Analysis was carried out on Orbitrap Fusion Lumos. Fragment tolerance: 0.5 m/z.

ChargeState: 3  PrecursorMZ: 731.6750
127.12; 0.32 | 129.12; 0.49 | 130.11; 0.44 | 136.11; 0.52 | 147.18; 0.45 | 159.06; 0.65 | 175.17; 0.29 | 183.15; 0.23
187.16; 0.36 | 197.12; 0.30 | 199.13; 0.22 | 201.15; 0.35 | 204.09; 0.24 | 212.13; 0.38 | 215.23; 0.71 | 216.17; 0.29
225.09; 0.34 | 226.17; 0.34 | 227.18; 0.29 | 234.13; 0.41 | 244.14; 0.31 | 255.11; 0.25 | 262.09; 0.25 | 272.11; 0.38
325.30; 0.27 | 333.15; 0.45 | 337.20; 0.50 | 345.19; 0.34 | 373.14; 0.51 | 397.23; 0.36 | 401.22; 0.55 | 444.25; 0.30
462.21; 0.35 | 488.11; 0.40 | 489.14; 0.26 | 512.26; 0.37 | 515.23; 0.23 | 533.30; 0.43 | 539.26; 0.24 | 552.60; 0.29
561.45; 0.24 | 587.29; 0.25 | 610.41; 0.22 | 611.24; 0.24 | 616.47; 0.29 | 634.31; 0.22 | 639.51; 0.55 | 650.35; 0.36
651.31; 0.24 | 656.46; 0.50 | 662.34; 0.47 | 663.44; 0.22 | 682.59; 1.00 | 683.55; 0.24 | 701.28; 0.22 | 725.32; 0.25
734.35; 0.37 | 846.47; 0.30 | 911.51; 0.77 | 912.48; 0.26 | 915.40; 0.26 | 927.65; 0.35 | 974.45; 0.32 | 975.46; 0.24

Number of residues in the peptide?
The peptide has 19 residues.

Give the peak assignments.
129.12	y1-H2O
147.18	y1
215.23	a2
262.09	y2
333.15	y3
444.25	y4-H2O
462.21	y4
488.11	y9²⁺
512.26	b5-H3PO4
515.23	y5-H2O
533.30	y5
552.60	y10²⁺
561.45	b10-H3PO4²⁺
610.41	b10²⁺ or b5
662.34	y6
663.44	y6 isotope
846.47	y8
974.45	y9
975.46	y9 isotope

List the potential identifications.
- ELS(ph)AERPLNEQIAEAEADK	0.99

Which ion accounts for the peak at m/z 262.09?
m/z 262.09 is due to y2, that is, the last 2 residues (DK), charge 1+.